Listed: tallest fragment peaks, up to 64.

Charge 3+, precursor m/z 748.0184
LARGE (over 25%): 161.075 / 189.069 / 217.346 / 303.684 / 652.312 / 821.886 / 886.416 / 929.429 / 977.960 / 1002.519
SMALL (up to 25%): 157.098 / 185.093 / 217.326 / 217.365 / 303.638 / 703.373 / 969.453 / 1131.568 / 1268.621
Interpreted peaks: 703.373 -> y6+; 1002.519 -> y9+ +AVE; 1131.568 -> y10+ +E; 1268.621 -> y11+ +H; 821.886 -> y15++; 929.429 -> y18++ +SGA; 977.960 -> y19++ +P; 189.069 -> b2+ +GM; 161.075 -> a2+; 157.098 -> internal-PS-CO; 185.093 -> internal-PS
Best candidate: GMVPSGASTGEHEAVELRDGDK (confidence 90%)
Modifications: none; Error: +0.1 ppm; Backbone bonds with an ion: 8 of 21; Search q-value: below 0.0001; Protein's organism: Streptococcus mutans; Measured neutral mass: 2241.033 Da; Order taken from the database: G1-M2, S5-A7, S8-E11, A14-E16, L17-K22

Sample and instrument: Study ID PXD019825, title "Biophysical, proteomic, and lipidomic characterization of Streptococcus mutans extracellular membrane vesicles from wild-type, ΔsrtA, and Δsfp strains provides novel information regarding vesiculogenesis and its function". The sample material stems from Streptococcus mutans serotype C. Recorded for this sample: material: cytoplasmic membrane; medium: Terleckyj defined medium; genotype: wild type. Digestion protease: trypsin. Instrument = Q Exactive HF.